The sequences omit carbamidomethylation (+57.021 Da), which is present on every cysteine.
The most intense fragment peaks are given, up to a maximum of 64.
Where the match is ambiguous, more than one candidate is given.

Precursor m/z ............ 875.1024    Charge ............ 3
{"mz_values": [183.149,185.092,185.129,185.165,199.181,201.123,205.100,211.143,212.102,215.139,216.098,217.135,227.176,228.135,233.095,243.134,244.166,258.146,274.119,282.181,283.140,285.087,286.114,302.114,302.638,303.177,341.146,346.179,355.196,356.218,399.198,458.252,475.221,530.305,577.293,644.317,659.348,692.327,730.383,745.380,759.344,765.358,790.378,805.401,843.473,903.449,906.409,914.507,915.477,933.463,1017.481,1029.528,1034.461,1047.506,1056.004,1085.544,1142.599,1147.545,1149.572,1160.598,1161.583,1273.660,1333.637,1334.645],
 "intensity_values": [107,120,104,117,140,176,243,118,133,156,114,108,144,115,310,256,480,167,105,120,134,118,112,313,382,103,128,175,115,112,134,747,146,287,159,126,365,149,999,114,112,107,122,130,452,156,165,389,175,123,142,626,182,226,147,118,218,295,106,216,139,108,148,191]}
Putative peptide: SAKPDQYLNTTDFLDAIAENLQR
P(correct): 99%
Competing matches: n/a
Molecular formula: C114H179N31O40 | Theoretical neutral mass: 2622.2926 Da | Bonds covered: 12 of 22 | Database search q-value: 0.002 | Protein: Isocitrate dehydrogenase [NADP] (EmuJ_001068500, A0A068YDW6) | Residues: 393-415 | Protein's organism: Echinococcus multilocularis | Observed mass: 2622.285 Da | Residues whose order the peaks leave open: S1-Y7, T10-D12, N20-L21, Q22-R23
Matched peaks:
303.18,y2+
341.15,internal PDQ
530.31,y4+
659.35,y5+
730.38,y6+
790.38,b7+
843.47,y7+
903.45,b8+
914.51,y8+
1017.48,b9+
1029.53,y9+
1047.51,b19++
1142.60,y10+
1334.65,b12+

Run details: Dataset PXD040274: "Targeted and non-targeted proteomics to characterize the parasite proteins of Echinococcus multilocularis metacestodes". The specimen is from Echinococcus multilocularis. Recorded for this sample: material: metacestode vesicle tissue; method: nanoLC C18, Q Exactive, data-dependent label-free. The proteins underwent trypsin digestion. Note that fragmentation was by HCD.